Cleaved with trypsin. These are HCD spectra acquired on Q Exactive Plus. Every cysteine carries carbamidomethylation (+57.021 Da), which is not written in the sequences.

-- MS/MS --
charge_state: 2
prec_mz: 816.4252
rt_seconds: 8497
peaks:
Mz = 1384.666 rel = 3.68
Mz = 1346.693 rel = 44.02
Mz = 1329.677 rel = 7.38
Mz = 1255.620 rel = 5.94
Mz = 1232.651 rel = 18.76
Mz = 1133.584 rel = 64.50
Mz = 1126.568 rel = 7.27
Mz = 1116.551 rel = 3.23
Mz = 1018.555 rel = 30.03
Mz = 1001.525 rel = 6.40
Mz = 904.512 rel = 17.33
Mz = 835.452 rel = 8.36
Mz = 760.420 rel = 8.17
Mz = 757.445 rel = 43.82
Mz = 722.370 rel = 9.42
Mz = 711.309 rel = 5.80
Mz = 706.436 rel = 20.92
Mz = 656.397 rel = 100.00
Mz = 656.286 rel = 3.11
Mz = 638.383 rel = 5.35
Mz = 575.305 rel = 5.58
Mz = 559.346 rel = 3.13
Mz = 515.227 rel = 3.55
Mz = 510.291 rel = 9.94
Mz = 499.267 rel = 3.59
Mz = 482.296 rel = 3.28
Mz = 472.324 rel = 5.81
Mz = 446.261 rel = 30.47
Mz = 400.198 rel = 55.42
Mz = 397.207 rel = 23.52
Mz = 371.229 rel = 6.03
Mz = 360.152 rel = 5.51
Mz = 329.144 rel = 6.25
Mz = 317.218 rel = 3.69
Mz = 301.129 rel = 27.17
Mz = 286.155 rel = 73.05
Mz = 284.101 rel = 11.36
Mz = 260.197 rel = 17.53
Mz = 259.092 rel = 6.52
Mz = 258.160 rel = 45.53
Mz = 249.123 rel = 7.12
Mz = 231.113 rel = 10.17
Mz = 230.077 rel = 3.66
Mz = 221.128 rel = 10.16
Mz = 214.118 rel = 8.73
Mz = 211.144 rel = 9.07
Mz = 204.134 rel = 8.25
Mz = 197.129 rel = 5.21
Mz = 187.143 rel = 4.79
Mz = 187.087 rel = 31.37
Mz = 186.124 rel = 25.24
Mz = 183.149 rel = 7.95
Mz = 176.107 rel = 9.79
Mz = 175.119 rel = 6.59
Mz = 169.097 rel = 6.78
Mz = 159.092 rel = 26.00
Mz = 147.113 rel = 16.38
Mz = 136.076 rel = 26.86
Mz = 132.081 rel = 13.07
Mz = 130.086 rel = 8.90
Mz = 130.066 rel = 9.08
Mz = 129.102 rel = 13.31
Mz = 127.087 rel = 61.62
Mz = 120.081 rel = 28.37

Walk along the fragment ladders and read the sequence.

From precursor m/z 816.4252 and charge 2+, the neutral mass comes to 1630.836 Da.

In the y series, reading runs from the C-terminus and begins at water plus a proton (19.018):
y1 147.113: +128.095 = K
y2 260.197: +113.084 = L/I
y? 446.261: +186.064 = a gap that could be W, or A + D, or E + G
y? 559.346: +113.085 = L/I
y? 656.397: +97.051 = P
y? 757.445: +101.048 = T
y? 904.512: +147.067 = F
y? 1018.555: +114.043 = N
y? 1133.584: +115.029 = D
y? 1232.651: +99.067 = V
y? 1346.693: +114.042 = N
Last y ion to whole peptide (MH+): 285.15 = a gap that could be E + R, or V + W

Start at 1.007 (a proton) and follow the b series from the N-terminus:
b2 286.155: +285.148 = a gap that could be E + R, or V + W
b3 400.198: +114.043 = N
b4 499.267: +99.069 = V

Putting the steps together: <285.148>NVDNFTPL<186.064>LK. This is not a full sequence. Mass does not tell L from I, so L stands for either.

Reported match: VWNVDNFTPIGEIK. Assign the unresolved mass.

285.148 = VW (calculated 285.148)
186.064 = GE (calculated 186.064)
Calculated mass 1630.836 Da; observed 1630.836 Da.

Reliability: confident, 99%
Fragment matches:
120.08	imm(F)
129.10	y1-H2O
130.09	y1-NH3
147.11	y1
159.09	imm(W)
183.15	internal-PI-CO
186.12	internal-NV-CO
211.14	internal-PI
214.12	internal-NV
230.08	internal-DN
258.16	a2
260.20	y2
286.16	b2
301.13	internal-WN
329.14	internal-NVD
371.23	y3-H2O
397.21	internal-PIGE
400.20	b3
446.26	y4
499.27	b4
510.29	internal-PIGEI
515.23	internal-WNVD
559.35	y5
638.38	y6-H2O
656.40	y6
711.31	b6-NH3
757.45	y7
904.51	y8
1001.53	y9-NH3
1018.56	y9
1116.55	y10-NH3
1133.58	y10
1232.65	y11
1329.68	y12-NH3
1346.69	y12
Apparently also in the isolation window: FTEEYQLFEELGK/2 at m/z 816.90, with y2 204.13, b2 249.12, y3 317.22, y5 575.31, y6 722.37, y7 835.45, y10 1255.62, y11 1384.67